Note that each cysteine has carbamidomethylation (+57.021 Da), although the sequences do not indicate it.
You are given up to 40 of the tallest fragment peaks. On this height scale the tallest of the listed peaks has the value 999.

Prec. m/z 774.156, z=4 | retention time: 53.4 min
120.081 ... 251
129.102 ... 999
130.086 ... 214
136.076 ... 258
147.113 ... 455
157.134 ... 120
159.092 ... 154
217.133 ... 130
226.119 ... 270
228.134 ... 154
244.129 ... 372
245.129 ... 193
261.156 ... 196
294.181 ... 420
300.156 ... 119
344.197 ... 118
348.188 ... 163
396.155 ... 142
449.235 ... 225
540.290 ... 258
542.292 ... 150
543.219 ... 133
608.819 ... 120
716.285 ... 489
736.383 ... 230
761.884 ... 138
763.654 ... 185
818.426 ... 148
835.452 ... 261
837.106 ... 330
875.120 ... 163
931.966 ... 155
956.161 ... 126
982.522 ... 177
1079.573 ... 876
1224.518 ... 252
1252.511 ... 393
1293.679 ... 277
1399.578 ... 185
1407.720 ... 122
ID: [Carbamyl]-ALDKNPETRPSAAQLLEHPFVSSITSNK
Posterior probability: 0.99
Elemental formula: C134H217N39O45; Calculated mass: 3092.5891 Da; Matched intensity: 62%; From protein: Serine/threonine-protein kinase 10 (STK10, O94804); Residues: 274-301; Organism: Homo sapiens; Order taken from the database: A1-L2, D3-K4, P6-Q14, L16-E17, S22-I24
Assignments:
120.081: imm. F
129.102: y1-H2O+
130.086: y1-NH3+
147.113: y1+
217.133: PF-CO internal
228.134: b2+
244.129: y2-NH3+
245.129: PF internal
261.156: y2+
344.197: PFV internal
348.188: y3+
449.235: y4+
540.290: y10++
608.819: y11++
736.383: y7+
761.884: b14++
818.426: b15++
835.452: y8+
837.106: y23+++
875.120: y24+++
956.161: y26+++
982.522: y9+
1079.573: y10+

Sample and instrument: The sample material stems from Homo sapiens. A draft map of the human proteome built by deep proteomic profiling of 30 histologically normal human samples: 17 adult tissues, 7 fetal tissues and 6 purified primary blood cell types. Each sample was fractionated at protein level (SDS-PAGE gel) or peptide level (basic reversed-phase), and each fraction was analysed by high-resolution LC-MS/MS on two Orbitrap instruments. Experimental condition: clinical group: histologically normal; time: adult; material: natural killer cells; extract: basic reversed-phase peptide fractionation; method: basic reversed-phase fractionation, LTQ Orbitrap Elite; fraction: 26. Spectra were acquired by HCD fragmentation.